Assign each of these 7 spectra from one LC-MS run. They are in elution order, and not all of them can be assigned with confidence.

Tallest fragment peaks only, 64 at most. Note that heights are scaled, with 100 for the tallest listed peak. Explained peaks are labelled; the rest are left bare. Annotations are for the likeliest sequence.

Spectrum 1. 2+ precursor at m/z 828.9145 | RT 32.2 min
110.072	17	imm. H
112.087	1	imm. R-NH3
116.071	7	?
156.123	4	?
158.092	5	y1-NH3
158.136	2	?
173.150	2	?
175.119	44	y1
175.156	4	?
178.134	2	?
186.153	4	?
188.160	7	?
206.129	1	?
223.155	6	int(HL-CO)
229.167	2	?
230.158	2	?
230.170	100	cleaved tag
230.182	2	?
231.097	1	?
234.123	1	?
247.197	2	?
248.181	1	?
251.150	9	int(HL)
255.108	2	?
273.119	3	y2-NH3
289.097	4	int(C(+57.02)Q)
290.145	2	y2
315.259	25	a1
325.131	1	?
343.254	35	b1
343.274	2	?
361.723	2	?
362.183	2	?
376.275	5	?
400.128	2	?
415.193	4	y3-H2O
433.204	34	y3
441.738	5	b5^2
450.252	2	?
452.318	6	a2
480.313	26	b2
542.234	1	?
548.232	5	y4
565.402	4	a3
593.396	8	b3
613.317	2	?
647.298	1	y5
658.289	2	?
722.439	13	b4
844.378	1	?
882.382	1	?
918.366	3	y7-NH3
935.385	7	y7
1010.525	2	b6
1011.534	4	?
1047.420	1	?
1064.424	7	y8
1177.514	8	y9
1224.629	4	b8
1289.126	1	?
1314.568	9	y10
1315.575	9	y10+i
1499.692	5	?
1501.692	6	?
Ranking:
* (+229.16)-IHLEC(+57.02)QVDE(+14.02)DR | probable
Theoretical neutral mass: 1655.8140 Da
Error: +0.3 ppm
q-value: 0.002

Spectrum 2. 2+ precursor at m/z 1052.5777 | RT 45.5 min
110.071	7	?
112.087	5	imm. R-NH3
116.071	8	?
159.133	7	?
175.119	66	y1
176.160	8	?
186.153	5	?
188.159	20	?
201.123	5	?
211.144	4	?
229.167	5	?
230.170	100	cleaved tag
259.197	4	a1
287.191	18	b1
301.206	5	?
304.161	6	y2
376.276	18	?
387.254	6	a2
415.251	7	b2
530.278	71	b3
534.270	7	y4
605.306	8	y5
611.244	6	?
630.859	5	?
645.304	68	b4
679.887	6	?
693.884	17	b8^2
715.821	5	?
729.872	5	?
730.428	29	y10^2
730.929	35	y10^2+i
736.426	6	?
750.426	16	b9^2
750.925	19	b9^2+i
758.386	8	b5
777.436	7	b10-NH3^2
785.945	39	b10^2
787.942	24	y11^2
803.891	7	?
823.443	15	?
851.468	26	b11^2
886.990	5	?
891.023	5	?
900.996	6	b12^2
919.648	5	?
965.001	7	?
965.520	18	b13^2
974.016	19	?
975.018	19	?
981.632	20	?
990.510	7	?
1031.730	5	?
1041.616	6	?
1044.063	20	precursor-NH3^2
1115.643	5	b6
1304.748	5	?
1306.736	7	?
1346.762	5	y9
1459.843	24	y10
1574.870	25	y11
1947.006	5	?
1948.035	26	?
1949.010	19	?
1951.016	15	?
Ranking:
* (+229.16)-GQDDLK(+229.16)E(+14.02)QLAMVER | probable
Theoretical neutral mass: 2103.1400 Da
Error: +0.4 ppm
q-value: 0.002

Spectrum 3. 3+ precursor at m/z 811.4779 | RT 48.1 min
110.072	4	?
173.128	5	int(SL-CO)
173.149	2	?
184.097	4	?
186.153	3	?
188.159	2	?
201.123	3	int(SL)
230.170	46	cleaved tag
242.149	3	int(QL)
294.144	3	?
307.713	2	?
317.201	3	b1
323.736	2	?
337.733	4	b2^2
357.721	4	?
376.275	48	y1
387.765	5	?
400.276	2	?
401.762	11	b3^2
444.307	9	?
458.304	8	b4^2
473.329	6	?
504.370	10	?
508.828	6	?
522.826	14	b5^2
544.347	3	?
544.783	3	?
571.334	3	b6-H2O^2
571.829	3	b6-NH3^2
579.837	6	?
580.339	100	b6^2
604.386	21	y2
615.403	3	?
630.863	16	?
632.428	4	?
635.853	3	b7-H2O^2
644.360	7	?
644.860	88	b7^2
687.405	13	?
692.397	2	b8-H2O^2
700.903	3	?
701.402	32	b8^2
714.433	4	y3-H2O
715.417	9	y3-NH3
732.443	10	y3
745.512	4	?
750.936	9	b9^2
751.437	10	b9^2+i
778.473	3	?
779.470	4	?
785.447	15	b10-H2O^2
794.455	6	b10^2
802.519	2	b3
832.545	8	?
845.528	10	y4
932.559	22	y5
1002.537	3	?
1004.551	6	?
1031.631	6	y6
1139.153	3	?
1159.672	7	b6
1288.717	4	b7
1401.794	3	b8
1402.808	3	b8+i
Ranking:
* (+229.16)-SK(+229.16)QLEDELVSLQK(+100.02)K(+229.16) | probable
Theoretical neutral mass: 2431.4142 Da
Error: -1.0 ppm
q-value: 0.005

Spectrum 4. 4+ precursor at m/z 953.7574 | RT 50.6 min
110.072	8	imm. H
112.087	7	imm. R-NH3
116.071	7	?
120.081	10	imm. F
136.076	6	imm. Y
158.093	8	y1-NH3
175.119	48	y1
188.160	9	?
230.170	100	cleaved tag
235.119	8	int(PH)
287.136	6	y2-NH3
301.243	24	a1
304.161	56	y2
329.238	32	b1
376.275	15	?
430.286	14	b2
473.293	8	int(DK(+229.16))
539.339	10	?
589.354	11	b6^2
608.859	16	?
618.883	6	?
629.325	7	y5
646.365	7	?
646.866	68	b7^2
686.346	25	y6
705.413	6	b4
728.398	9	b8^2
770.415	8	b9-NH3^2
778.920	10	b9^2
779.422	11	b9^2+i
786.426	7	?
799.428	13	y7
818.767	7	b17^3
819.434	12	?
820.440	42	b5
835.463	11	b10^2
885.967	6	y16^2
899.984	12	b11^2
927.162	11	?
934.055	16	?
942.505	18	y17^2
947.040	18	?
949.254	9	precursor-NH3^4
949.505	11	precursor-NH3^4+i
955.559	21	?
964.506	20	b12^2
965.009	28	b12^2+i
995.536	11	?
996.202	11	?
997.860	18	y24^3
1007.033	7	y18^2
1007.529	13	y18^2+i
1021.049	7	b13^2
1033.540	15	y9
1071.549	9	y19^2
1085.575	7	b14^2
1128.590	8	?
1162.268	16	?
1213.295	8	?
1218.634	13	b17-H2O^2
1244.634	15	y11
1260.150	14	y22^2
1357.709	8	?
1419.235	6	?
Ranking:
* (+229.16)-VTFQDK(+229.16)DYTIEEIEAGRLPNPHLGPVEER isolated at M+1 | secure
Theoretical neutral mass: 3809.9994 Da
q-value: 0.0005

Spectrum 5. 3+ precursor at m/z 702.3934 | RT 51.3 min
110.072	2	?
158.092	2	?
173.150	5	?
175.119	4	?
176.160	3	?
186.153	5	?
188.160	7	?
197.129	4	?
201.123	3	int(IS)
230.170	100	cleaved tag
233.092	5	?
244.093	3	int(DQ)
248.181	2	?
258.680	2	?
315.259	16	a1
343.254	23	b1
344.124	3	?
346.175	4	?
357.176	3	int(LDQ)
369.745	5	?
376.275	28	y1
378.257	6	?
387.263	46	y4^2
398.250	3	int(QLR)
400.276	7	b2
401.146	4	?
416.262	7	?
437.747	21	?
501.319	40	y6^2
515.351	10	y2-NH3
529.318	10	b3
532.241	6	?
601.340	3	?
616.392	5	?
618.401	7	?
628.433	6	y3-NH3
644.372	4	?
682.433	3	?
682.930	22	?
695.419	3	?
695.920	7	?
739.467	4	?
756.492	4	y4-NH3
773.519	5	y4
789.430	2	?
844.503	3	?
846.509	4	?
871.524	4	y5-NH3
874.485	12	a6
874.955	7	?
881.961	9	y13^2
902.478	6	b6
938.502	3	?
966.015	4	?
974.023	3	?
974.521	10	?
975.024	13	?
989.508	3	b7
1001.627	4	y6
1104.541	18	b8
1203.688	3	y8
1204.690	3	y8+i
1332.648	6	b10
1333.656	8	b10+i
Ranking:
* (+229.16)-IGED(-18.01)YISDLDQLRK(+229.16) | probable
Theoretical neutral mass: 2104.1570 Da
Error: +0.6 ppm
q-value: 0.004

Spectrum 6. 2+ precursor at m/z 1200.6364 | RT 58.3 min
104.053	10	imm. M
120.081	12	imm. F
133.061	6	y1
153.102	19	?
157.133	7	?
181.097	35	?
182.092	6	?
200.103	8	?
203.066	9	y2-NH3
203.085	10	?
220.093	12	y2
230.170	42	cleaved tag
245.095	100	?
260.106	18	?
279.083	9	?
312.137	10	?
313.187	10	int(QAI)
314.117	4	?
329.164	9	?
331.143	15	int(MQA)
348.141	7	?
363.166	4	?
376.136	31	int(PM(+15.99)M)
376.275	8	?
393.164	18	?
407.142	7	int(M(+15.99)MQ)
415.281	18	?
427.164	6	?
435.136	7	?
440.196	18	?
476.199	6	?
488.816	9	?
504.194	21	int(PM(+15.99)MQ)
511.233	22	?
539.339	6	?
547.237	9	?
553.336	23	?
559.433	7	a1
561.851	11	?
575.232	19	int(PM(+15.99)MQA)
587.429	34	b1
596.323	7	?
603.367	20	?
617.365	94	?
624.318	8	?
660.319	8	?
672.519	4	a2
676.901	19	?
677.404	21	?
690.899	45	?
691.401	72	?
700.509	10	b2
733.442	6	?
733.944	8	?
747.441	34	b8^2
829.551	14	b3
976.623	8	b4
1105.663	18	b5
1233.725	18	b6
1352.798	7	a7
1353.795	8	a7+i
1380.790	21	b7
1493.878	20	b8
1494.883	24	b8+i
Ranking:
* (+229.16)-K(+229.16)IEFEQFLPM(+15.99)MQAISN | uncertain
* (+229.16)-K(+229.16)IEFEQFLPMM(+15.99)QAISN | uncertain

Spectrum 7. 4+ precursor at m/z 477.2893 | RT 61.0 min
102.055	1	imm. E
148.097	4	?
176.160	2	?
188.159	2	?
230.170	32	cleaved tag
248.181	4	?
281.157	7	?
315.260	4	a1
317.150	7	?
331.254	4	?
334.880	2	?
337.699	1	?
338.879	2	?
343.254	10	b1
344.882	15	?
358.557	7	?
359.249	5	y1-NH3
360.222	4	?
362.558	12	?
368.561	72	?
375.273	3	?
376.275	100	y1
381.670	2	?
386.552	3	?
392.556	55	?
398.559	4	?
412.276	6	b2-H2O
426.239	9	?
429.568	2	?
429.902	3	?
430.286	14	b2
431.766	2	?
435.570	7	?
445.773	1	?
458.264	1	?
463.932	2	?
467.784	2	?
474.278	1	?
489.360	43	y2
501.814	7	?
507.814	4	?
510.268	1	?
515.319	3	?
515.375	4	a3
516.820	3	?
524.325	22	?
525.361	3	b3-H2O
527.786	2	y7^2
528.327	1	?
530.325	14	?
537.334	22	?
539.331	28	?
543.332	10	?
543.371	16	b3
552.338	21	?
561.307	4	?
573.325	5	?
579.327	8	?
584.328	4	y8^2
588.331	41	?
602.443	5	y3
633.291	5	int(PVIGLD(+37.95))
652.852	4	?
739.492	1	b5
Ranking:
* (+229.16)-ISLPVIGLDELLK(+229.16) and a calcium ion in place of two protons (+37.947 Da), position not fixed by the fragments | probable

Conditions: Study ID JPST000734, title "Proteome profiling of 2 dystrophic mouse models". The sample was prepared from Mus musculus. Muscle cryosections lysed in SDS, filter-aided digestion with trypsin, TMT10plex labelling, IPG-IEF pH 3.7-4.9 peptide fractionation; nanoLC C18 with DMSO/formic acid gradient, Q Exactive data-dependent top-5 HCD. Sample details: strain: C57BL/6 background; material: tibialis anterior muscle; health: mixed: healthy and Duchenne muscular dystrophy models; multiplexed genotypes: wild type, mdx, mdx52 (3 mice each); fraction: IEF fraction 50. Enzymatic digestion was performed using trypsin. Peptides were fragmented with HCD and the spectra were recorded on Q Exactive.